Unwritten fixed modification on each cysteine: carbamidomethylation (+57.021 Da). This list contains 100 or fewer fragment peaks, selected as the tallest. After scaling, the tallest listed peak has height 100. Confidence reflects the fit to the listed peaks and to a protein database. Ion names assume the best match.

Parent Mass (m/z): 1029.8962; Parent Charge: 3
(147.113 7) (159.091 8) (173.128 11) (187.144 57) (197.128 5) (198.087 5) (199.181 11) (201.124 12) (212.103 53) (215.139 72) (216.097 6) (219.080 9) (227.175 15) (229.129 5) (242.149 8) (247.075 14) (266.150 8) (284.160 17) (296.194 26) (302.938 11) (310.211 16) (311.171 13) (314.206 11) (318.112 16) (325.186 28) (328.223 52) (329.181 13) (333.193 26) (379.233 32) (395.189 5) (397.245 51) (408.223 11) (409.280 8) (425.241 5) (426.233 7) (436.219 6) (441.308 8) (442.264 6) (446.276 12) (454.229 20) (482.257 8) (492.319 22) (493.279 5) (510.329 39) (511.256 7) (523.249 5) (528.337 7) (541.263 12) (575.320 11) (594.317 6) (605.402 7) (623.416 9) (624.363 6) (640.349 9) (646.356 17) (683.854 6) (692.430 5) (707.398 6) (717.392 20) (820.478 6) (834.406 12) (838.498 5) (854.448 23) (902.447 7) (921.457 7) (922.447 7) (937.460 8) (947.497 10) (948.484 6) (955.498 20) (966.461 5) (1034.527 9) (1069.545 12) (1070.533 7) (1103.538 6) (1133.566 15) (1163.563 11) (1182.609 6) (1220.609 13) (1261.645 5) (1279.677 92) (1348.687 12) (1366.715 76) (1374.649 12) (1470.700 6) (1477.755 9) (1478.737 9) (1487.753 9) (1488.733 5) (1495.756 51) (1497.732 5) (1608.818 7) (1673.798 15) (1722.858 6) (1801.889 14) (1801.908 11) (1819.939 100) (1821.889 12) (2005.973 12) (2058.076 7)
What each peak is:
147.113 y1
333.193 y2
446.276 y3
575.320 y4
646.356 y5
717.392 y6
854.448 y7
955.498 y8
1069.545 y9
1182.609 y10
1279.677 y11
640.349 y11++
1366.715 y12
683.854 y12++
1495.756 y13
1608.818 y14
1722.858 y15
1819.939 y16
2005.973 y18
215.139 b2
328.223 b3
441.308 b4
528.337 b5
1348.687 y12-H2O
1477.755 y13-H2O
1478.737 y13-NH3
1801.908 y16-H2O
197.128 b2-H2O
310.211 b3-H2O
510.329 b5-H2O
623.416 b6-H2O
838.498 b8-H2O
187.144 a2
173.128 int LS-CO
198.087 int QS-H2O
199.181 int IL-CO
201.124 int LS
212.103 int PN
216.097 int QS
227.175 int IL
242.149 int IQ
296.194 int LLS-H2O
311.171 int SIQ-H2O
314.206 int LLS
325.186 int PNI
329.181 int SIQ
426.233 int PLNT
442.264 int LSIQ
454.229 int EPNI
541.263 int PNIES
159.091 immonium W
Sequence: TILLSIQSLLGEPNIESPLNTHAAELWK [very high, 99%]
Modifications: none
Chemical formula: C140H227N35O43
Calculated mass: 3086.6652 Da
Precursor error: +0.5 ppm
Explained intensity: 69%
Cleavages seen: 21 of 27
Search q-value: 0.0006
Neutral mass: 3086.667 Da

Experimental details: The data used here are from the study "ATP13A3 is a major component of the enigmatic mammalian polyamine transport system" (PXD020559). Origin (species): Cricetulus griseus. The study asks why mutant Chinese hamster ovary cells (CHO-MG) take up less polyamine and resist the polyamine synthesis inhibitor MGBG. Label-free membrane proteomics compared four biological replicates each of wild-type CHO and CHO-MG cells, alongside genome sequencing and knockdown or complementation of ATP13A3. Experimental condition: strain: CHO cells; material: cells; extract: membrane fraction. Proteolytic enzyme: trypsin. The mass spectrometer used for acquisition was Q Exactive HF. Processing: isotope clusters collapsed and converted to charge 1; other peaks left as measured.